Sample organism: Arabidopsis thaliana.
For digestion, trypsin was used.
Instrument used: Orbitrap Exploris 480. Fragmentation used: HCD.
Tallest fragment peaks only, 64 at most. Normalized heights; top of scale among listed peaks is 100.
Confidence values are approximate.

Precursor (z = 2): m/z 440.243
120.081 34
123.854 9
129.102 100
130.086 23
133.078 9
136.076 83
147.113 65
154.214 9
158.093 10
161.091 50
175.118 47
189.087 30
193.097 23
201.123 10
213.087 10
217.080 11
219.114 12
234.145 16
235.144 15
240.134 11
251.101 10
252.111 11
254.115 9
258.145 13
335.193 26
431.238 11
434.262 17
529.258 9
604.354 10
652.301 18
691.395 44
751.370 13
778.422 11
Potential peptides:
1. TSSGLVTSK: 0.99
Modifications: none
Monoisotopic mass: 878.4709 Da
Share of listed intensity explained: 53%
Bond coverage: 6 of 8
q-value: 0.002
Source protein: Nucleic acid-binding, OB-fold-like protein (F24G16.250, Q9M1X8)
Protein's organism: Arabidopsis thaliana
Measured neutral mass: 878.471 Da
Order taken from the database: S3-L5
Interpreted peaks: 129.102 is y1-H2O, 147.113 is y1, 161.091 is a2, 691.395 is y7, 189.087 is b2, 335.193 is y3, 130.086 is y1-NH3, 434.262 is y4, 234.145 is y2, 258.145 is internal-SGL, 778.422 is y8, 431.238 is prec-H2O 2+, 240.134 is internal-SGL-H2O